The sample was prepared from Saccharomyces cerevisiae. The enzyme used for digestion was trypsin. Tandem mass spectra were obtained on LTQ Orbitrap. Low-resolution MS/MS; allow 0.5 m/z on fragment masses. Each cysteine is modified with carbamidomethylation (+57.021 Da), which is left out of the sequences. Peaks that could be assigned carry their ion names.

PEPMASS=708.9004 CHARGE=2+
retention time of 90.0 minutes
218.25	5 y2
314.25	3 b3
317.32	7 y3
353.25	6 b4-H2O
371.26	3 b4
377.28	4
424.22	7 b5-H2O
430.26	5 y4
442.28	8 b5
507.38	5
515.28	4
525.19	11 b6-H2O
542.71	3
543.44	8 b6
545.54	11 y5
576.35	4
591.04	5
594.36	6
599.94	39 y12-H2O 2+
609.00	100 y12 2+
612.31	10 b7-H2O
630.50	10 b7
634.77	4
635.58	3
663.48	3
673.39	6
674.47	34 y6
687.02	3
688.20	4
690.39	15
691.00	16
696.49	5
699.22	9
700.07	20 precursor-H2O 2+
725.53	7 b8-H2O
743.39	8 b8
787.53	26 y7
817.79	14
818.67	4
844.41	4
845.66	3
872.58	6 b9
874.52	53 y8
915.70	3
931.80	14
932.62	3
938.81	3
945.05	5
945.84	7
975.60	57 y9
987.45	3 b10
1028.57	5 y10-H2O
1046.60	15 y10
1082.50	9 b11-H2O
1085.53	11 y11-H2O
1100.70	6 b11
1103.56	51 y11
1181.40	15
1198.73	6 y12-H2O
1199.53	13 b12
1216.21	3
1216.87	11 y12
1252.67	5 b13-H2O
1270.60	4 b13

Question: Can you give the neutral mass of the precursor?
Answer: The expression (m/z − 1.00728) × 2 evaluates to 1415.786 Da.

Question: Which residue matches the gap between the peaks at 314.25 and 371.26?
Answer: The gap amounts to 57.01; the matching residue is glycine (G) at residue mass 57.02.

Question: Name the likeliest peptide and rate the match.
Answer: SIIGATSIEDLVAK (0.99)

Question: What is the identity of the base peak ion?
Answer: The peak at m/z 609.00 is y12 2+: the last 12 residues (IGATSIEDLVAK), charge 2+.

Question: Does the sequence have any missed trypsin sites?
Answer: No.